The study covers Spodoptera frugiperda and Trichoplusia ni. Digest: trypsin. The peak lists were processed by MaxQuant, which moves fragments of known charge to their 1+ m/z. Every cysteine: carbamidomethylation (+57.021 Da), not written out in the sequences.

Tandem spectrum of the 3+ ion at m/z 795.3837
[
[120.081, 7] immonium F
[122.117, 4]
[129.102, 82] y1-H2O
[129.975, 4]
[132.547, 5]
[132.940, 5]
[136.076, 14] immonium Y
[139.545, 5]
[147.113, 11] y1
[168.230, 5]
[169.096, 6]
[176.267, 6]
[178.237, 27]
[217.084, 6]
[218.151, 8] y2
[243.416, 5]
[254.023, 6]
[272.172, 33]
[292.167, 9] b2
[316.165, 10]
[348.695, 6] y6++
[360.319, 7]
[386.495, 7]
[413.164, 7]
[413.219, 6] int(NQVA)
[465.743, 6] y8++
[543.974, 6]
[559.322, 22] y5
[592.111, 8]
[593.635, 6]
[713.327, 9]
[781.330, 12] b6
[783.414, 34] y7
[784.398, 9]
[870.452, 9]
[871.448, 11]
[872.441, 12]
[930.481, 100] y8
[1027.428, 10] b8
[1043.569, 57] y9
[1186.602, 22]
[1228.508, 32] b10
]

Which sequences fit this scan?
YKDDMQM(ox)VSNIIFSHNQVAK
Conf.: very likely, 90%
Not ruled out: YKDDM(ox)QMVSNIIFSHNQVAK - long shot, 10%
The fragments leave the site open.

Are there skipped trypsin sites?
1, on the C-terminal side of K2.

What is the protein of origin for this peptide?
Acetyl-CoA carboxylase isoform X1 (LOC113498903, A0A7E5W2N9, Trichoplusia ni), residues 1045 to 1064.

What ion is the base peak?
The peak at m/z 930.481 is y8: the last 8 residues (FSHNQVAK), charge 1+.

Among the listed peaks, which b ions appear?
b2, b6, b8 and b10.